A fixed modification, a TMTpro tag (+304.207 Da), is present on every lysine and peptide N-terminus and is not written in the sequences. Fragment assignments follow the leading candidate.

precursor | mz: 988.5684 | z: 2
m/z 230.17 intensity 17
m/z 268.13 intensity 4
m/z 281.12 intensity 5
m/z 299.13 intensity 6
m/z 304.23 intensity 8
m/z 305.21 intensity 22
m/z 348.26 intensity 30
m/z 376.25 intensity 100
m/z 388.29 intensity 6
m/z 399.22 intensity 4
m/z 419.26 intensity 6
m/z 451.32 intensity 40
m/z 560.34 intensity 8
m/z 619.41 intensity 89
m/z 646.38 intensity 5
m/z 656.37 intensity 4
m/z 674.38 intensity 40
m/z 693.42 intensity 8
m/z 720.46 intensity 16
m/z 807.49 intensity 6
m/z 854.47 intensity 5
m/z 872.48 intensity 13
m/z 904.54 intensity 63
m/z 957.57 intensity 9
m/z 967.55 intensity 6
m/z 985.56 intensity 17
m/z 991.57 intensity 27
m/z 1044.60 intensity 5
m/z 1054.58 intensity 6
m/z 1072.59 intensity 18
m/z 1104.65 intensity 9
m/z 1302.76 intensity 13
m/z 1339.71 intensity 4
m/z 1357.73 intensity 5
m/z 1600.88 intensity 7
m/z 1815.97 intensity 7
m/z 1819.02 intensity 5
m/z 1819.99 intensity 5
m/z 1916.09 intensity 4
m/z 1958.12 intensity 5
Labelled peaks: PSN-H2O internal at 281.12; PSN internal at 299.13; cleaved tag at 305.21; a1 at 348.26; b1 at 376.25; PTLS internal at 399.22; y1 at 451.32; b3 at 560.34; y3 at 619.41; a4 at 646.38; b4-H2O at 656.37; b4 at 674.38; y4 at 720.46; y5 at 807.49; b6-H2O at 854.47; b6 at 872.48; y6 at 904.54; a7 at 957.57; b7-H2O at 967.55; b7 at 985.56; y7 at 991.57; a8 at 1044.60; b8-H2O at 1054.58; b8 at 1072.59; y8 at 1104.65; y10 at 1302.76; b11-H2O at 1339.71; b11 at 1357.73; y13 at 1600.88
Peptide matches:
* APSNPTLSPSTPAK | confident
Mods: only the fixed ones; Molecular formula: C75[13C]14H148N18[15N]4O27; Explained intensity: 89%; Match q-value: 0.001; From protein: Myb-binding protein 1A (Mybbp1a, Q7TPV4); Position in protein: 1246-1259; Measured neutral mass: 1975.122 Da; Peptide ends: one end was not made by the enzyme

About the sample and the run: Taxon: Mus musculus. Recorded for this sample: strain: C57BL/6J; genotype: wild type; mixed in run: ages 6, 15, 24 and 30 months. Digestion protease: trypsin. Data were collected on Orbitrap Fusion Lumos.